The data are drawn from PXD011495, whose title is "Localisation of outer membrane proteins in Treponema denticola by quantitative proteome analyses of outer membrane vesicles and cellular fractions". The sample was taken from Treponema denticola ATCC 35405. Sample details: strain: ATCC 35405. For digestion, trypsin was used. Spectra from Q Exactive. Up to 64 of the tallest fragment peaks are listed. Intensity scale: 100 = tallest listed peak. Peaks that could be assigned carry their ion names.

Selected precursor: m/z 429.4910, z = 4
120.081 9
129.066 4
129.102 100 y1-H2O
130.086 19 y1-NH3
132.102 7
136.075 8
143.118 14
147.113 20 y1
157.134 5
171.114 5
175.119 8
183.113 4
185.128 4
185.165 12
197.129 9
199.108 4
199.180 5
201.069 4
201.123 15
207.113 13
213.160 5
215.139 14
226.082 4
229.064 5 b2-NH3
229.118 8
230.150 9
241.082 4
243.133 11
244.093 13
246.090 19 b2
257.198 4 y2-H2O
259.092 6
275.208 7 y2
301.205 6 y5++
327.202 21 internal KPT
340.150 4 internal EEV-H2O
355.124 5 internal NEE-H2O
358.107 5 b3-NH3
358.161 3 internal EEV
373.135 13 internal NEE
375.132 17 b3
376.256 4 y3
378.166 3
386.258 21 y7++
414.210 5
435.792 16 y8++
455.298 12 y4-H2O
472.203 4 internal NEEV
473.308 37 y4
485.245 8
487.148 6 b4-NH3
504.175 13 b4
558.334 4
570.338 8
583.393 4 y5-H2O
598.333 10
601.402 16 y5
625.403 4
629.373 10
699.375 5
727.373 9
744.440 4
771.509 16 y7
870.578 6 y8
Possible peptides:
1. MNEEVEIVGIKPTKK	0.99
PTMs: none | Precursor error: +0.8 ppm | Bond coverage: 10 of 14 | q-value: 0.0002 | Order not shown by the fragments: M1-N2, V5-I7, G9-I10